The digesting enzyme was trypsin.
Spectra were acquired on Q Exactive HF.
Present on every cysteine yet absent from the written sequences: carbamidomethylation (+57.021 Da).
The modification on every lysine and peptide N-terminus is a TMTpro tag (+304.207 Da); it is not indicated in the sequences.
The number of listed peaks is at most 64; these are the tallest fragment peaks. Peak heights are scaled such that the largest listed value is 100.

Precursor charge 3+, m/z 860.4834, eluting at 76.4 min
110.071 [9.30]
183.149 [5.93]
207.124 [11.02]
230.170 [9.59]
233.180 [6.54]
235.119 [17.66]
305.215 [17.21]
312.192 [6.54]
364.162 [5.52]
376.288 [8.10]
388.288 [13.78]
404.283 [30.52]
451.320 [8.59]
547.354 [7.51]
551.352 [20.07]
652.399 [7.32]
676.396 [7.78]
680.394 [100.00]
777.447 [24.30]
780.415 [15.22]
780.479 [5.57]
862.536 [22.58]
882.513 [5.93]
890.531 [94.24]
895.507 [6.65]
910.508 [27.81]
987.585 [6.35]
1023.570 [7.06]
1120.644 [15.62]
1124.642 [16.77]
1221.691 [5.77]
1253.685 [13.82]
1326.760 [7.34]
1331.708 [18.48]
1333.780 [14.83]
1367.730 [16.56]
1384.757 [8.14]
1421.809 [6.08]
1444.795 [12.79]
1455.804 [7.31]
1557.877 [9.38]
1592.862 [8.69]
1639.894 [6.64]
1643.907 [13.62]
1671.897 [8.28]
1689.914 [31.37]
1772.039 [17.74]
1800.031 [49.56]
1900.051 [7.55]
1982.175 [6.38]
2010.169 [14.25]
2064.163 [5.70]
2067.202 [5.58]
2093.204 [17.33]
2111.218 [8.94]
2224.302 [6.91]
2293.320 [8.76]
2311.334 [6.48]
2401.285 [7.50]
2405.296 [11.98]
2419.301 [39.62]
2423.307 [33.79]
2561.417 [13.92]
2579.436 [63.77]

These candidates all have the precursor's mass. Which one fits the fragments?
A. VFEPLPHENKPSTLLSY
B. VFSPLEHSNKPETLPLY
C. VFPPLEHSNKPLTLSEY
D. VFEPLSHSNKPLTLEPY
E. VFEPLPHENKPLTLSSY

E, which is VFEPLPHENKPLTLSSY.

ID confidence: secure
Interpreted peaks:
imm. H	110.071
int PH-CO	207.124
int PH	235.119
cleaved tag	305.215
int PLT	312.192
int PHE	364.162
a1	376.288
b1	404.283
int NK	547.354
b2	551.352
a3	652.399
int ENK	676.396
b3	680.394
b4	777.447
y7	780.415
a5	862.536
b5	890.531
int PHENK	910.508
b6	987.585
b7	1124.642
b8	1253.685
y9	1326.760
b9	1367.730
y10	1455.804
y11	1592.862
y12-H2O	1671.897
y12	1689.914
a10	1772.039
b10	1800.031
y14	1900.051
a12	1982.175
b12	2010.169
b13-H2O	2093.204
b13	2111.218
b14	2224.302
b15-H2O	2293.320
b15	2311.334
precursor	2579.436